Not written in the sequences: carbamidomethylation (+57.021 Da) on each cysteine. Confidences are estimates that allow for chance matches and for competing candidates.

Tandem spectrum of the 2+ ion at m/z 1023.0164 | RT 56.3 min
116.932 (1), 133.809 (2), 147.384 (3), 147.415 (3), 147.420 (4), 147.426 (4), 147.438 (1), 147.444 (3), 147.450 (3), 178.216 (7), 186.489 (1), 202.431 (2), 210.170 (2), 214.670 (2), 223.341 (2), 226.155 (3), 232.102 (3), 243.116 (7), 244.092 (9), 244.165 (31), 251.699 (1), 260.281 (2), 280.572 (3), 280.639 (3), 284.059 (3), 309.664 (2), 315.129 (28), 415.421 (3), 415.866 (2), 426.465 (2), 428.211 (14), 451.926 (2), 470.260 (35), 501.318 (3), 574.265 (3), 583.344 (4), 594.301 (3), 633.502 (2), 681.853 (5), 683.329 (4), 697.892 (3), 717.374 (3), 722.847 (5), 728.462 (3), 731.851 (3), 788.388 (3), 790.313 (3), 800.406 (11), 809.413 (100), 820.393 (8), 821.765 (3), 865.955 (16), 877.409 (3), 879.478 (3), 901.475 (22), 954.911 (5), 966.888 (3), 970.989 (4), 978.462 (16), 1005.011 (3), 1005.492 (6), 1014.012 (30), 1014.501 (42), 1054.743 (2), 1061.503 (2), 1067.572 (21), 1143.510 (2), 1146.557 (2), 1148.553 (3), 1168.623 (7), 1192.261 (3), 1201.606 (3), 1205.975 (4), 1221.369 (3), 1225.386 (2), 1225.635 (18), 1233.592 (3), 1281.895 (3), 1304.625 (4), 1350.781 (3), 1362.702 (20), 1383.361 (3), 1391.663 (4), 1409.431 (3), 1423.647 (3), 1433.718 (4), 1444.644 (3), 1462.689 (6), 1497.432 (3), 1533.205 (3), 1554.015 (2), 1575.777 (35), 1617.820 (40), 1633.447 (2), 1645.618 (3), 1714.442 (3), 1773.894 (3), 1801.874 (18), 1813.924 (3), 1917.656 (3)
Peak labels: 809.413 -> y17²⁺ | 1014.501 -> precursor-NH3²⁺ | 1617.820 -> y17 | 1575.777 -> b17 | 470.260 -> y4 | 244.165 -> y2 | 1014.012 -> precursor-H2O²⁺ | 315.129 -> b3 | 901.475 -> y19²⁺ | 1067.572 -> y11 | 1362.702 -> y14 | 1225.635 -> y13 | 1801.874 -> b19 | 978.462 -> b10 | 865.955 -> y18²⁺ | 428.211 -> b4 | 800.406 -> y17-H2O²⁺ | 244.092 -> b2 | 820.393 -> b8 | 1168.623 -> y12 | 1462.689 -> b16 | 722.847 -> b16-H2O²⁺ | 681.853 -> y14²⁺ | 1433.718 -> y15 | 683.329 -> b7 | 1304.625 -> b14 | 583.344 -> y5 | 1391.663 -> b15 | 717.374 -> y15²⁺ | 788.388 -> b17²⁺ | 226.155 -> y2-H2O | 877.409 -> b9 | 731.851 -> b16²⁺ | 1233.592 -> b13 | 1146.557 -> b12
Top candidate: NEALPSAHGTPASASALPEPK, probability 99%
Mods: none
Chemical formula: C88H141N25O31
Calculated monoisotopic mass: 2044.0225 Da
Mass error: -2.1 ppm
Matched intensity: 76%
Bonds covered: 15 of 20
Neutral mass: 2044.018 Da

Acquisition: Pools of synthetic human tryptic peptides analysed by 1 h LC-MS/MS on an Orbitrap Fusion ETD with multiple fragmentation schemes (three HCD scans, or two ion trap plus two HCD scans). Sample details: run type: standard. The data were collected using HCD fragmentation. These are synthetic peptides, not a digest.